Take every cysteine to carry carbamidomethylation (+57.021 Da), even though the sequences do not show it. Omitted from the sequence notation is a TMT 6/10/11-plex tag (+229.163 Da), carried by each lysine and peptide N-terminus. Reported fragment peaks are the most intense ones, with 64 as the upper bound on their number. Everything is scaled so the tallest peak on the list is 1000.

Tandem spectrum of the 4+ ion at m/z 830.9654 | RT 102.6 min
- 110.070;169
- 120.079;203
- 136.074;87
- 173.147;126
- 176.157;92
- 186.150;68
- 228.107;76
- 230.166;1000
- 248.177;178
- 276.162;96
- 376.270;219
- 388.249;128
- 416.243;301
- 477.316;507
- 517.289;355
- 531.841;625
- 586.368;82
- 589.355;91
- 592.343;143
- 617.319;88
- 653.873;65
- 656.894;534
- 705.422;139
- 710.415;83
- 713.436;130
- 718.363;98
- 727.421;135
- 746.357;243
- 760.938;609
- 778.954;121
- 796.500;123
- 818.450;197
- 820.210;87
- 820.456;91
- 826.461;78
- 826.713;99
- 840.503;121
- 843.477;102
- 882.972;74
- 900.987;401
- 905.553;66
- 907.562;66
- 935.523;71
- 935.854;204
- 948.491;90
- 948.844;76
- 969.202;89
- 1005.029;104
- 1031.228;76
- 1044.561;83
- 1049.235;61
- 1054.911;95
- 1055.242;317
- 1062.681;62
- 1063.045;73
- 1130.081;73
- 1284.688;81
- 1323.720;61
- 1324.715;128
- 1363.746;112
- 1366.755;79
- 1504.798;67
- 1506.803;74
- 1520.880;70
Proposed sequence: WTPIIKDIMEDTIEDKLDTK
Match probability: 0.99
Precursor mass error: -13.1 ppm
Intensity explained: 70%
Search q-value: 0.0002
From protein: Syntaxin-binding protein 1 (Stxbp1, O08599)
Neutral mass: 3319.832 Da
Identified fragments:
376.27  y1
477.32  y2
592.34  y3
705.42  y4
1062.68  y5
531.84  y5(2+)
589.36  y6(2+)
653.87  y7(2+)
710.42  y8(2+)
1520.88  y9
760.94  y9(2+)
818.45  y10(2+)
882.97  y11(2+)
948.49  y12(2+)
1005.03  y13(2+)
935.52  y18(3+)
969.20  y19(3+)
416.24  b1
517.29  b2
727.42  b4
840.50  b5
656.89  b7(2+)
713.44  b8(2+)
778.95  b9(2+)
843.48  b10(2+)
900.99  b11(2+)
1130.08  b15(2+)
948.84  b18(3+)
388.25  a1
826.46  precursor-H2O(4+)
826.71  precursor-NH3(4+)
586.37  int. IKD
796.50  int. PIIKD
230.17  cleaved tag
935.85  y18(3+)+i

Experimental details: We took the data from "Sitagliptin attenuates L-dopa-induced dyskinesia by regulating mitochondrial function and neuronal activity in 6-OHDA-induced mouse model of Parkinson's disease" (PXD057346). The sample under study is from Mus musculus. Conditions of this sample: run type: fraction series; material: striatum; mixed conditions: vehicle + L-dopa and sitagliptin + L-dopa; fraction: fraction 11. Proteins were subjected to digestion with trypsin. MS/MS on Orbitrap Exploris 240, fragmentation by HCD.